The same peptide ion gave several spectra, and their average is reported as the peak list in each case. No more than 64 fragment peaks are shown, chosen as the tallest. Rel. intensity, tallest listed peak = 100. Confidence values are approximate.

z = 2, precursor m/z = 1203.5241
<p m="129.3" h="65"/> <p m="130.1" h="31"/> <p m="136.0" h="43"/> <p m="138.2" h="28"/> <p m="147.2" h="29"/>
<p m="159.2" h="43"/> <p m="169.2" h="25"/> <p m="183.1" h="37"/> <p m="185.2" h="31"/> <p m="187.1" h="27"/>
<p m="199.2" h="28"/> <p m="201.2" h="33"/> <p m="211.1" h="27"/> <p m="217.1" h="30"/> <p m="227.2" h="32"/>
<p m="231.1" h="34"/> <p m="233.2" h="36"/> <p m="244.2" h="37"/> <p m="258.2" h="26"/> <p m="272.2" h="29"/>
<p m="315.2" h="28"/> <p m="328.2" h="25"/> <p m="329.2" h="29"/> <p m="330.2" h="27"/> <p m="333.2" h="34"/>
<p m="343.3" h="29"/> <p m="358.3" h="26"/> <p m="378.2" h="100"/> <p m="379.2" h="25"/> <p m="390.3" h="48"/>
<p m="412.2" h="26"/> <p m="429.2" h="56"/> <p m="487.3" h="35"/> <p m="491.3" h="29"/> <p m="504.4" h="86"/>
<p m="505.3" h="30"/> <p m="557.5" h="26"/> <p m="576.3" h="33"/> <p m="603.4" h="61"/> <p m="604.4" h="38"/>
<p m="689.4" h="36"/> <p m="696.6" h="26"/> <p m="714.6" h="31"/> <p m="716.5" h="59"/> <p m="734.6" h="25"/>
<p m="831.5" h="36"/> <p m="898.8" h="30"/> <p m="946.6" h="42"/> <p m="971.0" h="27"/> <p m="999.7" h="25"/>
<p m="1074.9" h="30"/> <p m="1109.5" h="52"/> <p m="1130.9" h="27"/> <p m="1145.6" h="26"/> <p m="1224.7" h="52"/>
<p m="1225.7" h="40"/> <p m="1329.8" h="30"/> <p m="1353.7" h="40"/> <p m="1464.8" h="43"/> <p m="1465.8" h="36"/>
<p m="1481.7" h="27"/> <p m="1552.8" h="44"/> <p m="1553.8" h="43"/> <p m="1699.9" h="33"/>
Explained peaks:
  147.2 y1
  333.2 y2
  390.3 y3
  504.4 y4
  603.4 y5
  716.5 y6
  831.5 y7
  946.6 y8
  1109.5 y9
  1224.7 y10
  1353.7 y11
  1481.7 y12
  1552.8 y13
  1699.9 y14
  231.1 b2
  378.2 b3
  491.3 b4
  315.2 y2-H2O
  487.3 y4-NH3
  689.4 b6-H2O
  159.2 imm W
  379.2 b3 13C
  505.3 y4 13C
  1225.7 y10 13C
  1553.8 y13 13C
Peptide call: DDFLSEFAQEDYDDIVNGWK, probability 0.99
Protein: Phosphoethanolamine N-methyltransferase 1 (PEAMT1, A0A1D6NER6)
Organism: Zea mays
Residues whose order the peaks leave open: S5-E6

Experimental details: The sample derives from Zea mays. Precursor fragmentation: HCD. Expect fragment mass errors of up to 0.5 m/z.